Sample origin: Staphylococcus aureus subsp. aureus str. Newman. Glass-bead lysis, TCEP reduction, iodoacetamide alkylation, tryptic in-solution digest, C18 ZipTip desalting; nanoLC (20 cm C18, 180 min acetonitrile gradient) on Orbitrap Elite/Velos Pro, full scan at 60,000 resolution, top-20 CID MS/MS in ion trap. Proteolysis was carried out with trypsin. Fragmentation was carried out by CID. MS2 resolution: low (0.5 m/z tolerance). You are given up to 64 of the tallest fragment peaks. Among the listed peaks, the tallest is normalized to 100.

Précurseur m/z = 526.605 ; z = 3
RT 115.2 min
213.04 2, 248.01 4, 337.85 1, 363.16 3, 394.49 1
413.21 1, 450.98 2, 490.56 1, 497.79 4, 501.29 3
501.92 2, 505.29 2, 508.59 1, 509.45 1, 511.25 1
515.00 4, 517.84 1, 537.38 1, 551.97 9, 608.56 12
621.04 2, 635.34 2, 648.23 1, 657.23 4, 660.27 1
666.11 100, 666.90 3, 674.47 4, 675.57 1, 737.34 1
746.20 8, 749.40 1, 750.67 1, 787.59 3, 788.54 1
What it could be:
1. SC(cam)DLTTILHNLYK 99%
Modified residues: carbamidomethylation on C2; Elemental formula: C69H112N18O22S; Theoretical neutral mass: 1576.7919 Da; Backbone bonds with an ion: 7 of 12; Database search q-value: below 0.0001; Protein match: Riboflavin biosynthesis protein RibD (ribD, A0A0H3K8V2); Taxon: Staphylococcus aureus; Measured neutral mass: 1576.793 Da; Residues the ladder does not order: T6-I7, H9-K13
Identified fragments: b2 = 248.01, b3 = 363.16, y12^3+ = 497.79, y8^2+ = 501.29, y9^2+ = 551.97, y10^2+ = 608.56, y11^2+ = 666.11, y5 = 674.47, y5 isotope = 675.57, y12^2+ = 746.20, y6 = 787.59, y6 isotope = 788.54